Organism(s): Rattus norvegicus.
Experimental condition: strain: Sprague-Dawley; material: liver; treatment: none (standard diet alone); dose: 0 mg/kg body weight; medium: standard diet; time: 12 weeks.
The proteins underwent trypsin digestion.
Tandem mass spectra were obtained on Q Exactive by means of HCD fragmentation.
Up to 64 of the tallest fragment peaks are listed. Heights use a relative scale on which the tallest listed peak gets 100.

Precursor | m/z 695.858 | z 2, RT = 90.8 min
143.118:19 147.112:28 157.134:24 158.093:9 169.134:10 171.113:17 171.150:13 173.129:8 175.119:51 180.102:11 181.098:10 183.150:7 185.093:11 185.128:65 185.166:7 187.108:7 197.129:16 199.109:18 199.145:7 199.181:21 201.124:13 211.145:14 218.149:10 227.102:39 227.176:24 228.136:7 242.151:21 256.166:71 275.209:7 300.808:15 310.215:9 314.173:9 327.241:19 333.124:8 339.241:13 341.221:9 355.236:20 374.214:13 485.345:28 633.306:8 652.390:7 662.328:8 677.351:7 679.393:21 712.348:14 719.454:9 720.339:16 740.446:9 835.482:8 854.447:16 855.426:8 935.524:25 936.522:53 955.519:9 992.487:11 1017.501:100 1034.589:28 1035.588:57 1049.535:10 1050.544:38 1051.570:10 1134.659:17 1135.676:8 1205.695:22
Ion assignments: 175.119 y1 | 633.306 y5 | 720.339 y6 | 1017.501 y9 | 227.176 b2 | 374.214 b3 | 158.093 y1-17 | 310.215 b3-64 | 199.181 a2
Shortlist:
1) ILM[Oxidation]PSLSPTMER (0.90)
Molecular formula: C59H103N15O19S2
Bonds covered: 5 of 11
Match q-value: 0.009
Order taken from the database: P4-L6, P8-E11